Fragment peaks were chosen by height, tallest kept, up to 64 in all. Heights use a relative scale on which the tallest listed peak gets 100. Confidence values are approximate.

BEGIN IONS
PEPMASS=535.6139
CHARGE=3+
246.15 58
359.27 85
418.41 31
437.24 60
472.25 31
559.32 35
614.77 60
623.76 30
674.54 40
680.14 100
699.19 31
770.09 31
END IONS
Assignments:
246.15  y2
359.27  y3
472.25  y4
559.32  y5
418.41  y7++
674.54  y13++
699.19  b8
623.76  b13++
680.14  b14++
614.77  b13-H2O++
ID: DAAGEALAAFESLLAR
Match confidence: 90%
Modified residues: none
Chemical formula: C70H113N19O24
Precursor error: -0.4 ppm
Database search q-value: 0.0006
Organism: Oryza sativa
Order not shown by the fragments: D1-A3, G4-A8, F10-E11, A15-R16

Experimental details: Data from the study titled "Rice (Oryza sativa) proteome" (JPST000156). The sample derives from Oryza sativa. Digestion of the proteins employed trypsin. Measured on LTQ Orbitrap. Fragment masses are of low resolution, good to about 0.5 m/z.